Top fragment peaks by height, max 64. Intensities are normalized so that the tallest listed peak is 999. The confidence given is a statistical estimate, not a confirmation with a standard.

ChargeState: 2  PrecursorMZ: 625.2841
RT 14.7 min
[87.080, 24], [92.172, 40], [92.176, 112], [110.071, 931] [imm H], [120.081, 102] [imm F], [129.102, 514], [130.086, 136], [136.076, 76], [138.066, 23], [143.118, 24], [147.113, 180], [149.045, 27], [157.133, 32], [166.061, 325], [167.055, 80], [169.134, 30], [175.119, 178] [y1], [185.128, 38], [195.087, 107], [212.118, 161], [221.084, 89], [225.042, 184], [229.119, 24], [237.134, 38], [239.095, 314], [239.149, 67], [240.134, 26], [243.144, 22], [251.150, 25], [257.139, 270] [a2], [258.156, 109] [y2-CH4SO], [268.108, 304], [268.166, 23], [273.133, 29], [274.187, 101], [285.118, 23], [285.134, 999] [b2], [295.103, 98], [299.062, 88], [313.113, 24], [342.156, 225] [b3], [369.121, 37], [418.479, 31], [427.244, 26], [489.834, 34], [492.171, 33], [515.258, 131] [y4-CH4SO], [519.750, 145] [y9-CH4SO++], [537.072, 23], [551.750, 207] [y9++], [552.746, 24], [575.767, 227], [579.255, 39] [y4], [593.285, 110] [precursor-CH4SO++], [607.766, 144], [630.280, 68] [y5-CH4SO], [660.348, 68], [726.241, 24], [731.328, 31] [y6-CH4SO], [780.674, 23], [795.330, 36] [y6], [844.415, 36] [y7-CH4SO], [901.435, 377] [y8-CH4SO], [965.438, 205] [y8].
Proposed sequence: FHGLTDQEM[+15.9949]R 99%
Chemical formula: C52H80N16O18S | Share of listed intensity explained: 51% | Bonds covered: 6 of 9 | From protein: Lysine--tRNA ligase (lysS, B6EMX2) | Position in protein: 147-156

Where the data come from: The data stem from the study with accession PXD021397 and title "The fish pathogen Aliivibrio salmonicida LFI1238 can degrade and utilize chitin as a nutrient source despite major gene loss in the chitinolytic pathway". The sample was obtained from Aliivibrio salmonicida LFI1238. Sample conditions: strain: LFI1238; medium: minimal medium with 1% beta-chitin as sole carbon source; time: mid-exponential phase. Digestion was done with trypsin. Data were collected with HCD fragmentation on Q Exactive.